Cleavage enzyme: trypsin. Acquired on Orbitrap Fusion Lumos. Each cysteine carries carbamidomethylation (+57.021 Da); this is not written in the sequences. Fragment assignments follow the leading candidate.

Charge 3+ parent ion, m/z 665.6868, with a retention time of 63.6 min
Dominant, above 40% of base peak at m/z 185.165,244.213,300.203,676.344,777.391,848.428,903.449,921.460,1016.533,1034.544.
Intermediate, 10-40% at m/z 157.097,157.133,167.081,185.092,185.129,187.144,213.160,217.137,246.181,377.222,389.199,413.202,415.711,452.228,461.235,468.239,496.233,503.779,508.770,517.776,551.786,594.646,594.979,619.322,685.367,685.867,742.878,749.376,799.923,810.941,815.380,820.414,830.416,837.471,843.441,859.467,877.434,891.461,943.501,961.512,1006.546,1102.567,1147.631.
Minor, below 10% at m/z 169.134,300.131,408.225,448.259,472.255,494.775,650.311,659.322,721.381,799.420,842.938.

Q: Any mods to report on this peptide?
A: Nope.

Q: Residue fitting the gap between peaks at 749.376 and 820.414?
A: Measured gap 71.038 versus residue mass 71.037: a match to alanine (A).

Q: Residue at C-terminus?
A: Lysine (K).

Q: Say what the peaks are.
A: y2 = 246.181 | y3 = 377.222 | y4 = 448.259 | y6 = 619.322 | y7 = 676.344 | y8 = 777.391 | y8(2+) = 389.199 | y9 = 848.428 | y10 = 961.512 | b4 = 496.233 | b6 = 650.311 | b7 = 749.376 | b8 = 820.414 | b9 = 921.460 | b9(2+) = 461.235 | b10 = 1034.544 | b10(2+) = 517.776 | b11 = 1147.631 | y7-NH3 = 659.322 | y9-H2O = 830.416 | y9-H2O(2+) = 415.711 | y10-H2O = 943.501 | y10-H2O(2+) = 472.255 | b9-H2O = 903.449 | b9-H2O(2+) = 452.228 | b10-H2O = 1016.533 | b10-H2O(2+) = 508.770 | a2 = 217.137 | a4 = 468.239 | a7 = 721.381 | a10 = 1006.546 | internal-GV = 157.097 | internal-LA-CO = 157.133 | internal-LA = 185.129 | internal-GGNA = 300.131

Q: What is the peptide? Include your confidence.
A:
- LMNHPGVATILATGGNAMVK, very high

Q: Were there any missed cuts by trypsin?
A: No.